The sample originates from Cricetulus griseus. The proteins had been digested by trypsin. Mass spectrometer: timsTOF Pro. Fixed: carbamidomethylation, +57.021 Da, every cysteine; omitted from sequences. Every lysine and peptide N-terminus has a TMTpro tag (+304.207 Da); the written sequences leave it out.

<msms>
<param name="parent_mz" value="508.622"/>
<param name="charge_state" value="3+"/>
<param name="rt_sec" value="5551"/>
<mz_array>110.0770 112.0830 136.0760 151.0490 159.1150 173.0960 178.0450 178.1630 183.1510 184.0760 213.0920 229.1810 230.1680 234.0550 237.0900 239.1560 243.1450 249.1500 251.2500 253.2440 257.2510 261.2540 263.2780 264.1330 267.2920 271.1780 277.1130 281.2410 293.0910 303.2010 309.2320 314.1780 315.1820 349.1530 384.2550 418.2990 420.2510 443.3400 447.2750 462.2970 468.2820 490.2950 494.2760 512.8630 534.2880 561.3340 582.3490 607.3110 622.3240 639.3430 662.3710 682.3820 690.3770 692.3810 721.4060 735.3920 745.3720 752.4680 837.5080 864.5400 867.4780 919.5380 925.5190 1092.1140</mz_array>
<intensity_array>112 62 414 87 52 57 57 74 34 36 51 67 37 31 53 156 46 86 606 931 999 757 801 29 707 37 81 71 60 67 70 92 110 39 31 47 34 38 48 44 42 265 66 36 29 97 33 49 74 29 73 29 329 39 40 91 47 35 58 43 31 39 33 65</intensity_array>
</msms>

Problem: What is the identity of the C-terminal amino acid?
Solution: Arginine, symbol R.

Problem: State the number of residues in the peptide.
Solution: 11 residues long.

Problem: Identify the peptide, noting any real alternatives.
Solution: NAAEIVQYGVR [confident]

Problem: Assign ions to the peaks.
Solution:
y4 494.2760
y5 622.3240
y6 721.4060
b2 490.2950
b3 561.3340
b4 690.3770
y3-NH3 314.1780
a2 462.2970
imm(Y) 136.0760

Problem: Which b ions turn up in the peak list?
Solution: b2, b3 and b4.

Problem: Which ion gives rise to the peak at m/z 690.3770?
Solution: m/z 690.3770 is identified as b4, representing the first 4 residues (NAAE), charge 1+.

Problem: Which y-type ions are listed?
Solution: y4, y5 and y6.